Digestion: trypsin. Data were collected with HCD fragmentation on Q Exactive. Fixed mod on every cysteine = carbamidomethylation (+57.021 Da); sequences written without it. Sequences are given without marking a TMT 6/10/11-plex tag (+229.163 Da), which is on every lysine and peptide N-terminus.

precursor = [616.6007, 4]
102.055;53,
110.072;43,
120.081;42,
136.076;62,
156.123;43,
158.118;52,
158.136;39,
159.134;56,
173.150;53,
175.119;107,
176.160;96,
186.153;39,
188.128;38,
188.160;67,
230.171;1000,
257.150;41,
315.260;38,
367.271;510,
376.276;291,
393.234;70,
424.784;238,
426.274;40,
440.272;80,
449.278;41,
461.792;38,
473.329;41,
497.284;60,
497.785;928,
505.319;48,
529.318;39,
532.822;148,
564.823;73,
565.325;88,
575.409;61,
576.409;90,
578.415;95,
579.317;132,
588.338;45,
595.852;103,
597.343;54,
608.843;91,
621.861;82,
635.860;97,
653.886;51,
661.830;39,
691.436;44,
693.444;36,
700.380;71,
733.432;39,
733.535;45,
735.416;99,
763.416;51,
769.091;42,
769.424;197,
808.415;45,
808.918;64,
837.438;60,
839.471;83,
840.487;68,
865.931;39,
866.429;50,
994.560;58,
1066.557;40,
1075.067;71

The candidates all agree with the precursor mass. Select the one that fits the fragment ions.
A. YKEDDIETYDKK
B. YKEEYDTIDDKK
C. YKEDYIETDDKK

It is C, YKEDYIETDDKK. Counting the matched b and y ions gives 11 for A, 8 for B and 17 for C.

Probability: 0.99
Labelled peaks: 376.276: y(1) | 733.535: y(2) | 367.271: y(2)(2+) | 424.784: y(3)(2+) | 532.822: y(5)(2+) | 597.343: y(6)(2+) | 653.886: y(7)(2+) | 735.416: y(8)(2+) | 393.234: b(1) | 440.272: b(3)(2+) | 994.560: b(4) | 497.785: b(4)(2+) | 579.317: b(5)(2+) | 635.860: b(6)(2+) | 700.380: b(7)(2+) | 808.415: b(9)(2+) | 865.931: b(10)(2+) | 588.338: y(6)-18(2+) | 102.055: imm E | 136.076: imm Y | 230.171: cleaved tag | 808.918: b(9)(2+) isotope | 866.429: b(10)(2+) isotope